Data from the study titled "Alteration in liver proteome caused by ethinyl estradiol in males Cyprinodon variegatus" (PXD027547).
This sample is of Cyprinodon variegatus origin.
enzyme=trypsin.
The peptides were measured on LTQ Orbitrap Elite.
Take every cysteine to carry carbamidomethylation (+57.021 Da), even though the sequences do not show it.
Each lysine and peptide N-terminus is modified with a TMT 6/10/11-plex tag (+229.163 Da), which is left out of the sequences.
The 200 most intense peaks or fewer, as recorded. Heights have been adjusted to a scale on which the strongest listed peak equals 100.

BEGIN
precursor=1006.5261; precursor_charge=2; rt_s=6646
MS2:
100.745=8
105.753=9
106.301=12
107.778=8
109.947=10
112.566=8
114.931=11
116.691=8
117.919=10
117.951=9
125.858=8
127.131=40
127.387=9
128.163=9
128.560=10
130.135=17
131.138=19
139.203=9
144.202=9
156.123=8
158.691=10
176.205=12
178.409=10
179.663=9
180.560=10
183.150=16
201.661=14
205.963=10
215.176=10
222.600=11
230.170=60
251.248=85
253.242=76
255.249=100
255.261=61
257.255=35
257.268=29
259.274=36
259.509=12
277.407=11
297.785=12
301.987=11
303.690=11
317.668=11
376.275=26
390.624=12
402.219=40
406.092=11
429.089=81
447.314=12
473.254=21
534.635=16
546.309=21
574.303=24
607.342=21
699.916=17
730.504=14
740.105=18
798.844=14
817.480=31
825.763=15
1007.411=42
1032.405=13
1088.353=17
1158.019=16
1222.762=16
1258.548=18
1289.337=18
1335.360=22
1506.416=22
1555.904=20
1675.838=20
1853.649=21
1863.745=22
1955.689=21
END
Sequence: GDATLSYEEPICAK - good
Mods: only the fixed ones
Theoretical neutral mass: 2011.0338 Da
Precursor error: +1.9 ppm
Intensity explained: 21%
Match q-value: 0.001
Protein match: EWS RNA-binding protein 1b (A0A3Q2D020)
Location: 372-385
Protein's organism: Cyprinodon variegatus
Precursor neutral mass: 2011.038 Da
Order taken from the database: G1-D2, L5-E9, P10-I11
Peak labels: cleaved tag = 230.170 | b2 = 402.219 | reporter ion = 127.131 | y5 = 817.480 | y1 = 376.275 | b4 = 574.303 | b3 = 473.254 | a4 = 546.309 | y3 = 607.342 | reporter ion = 131.138 | reporter ion = 130.135 | y2 = 447.314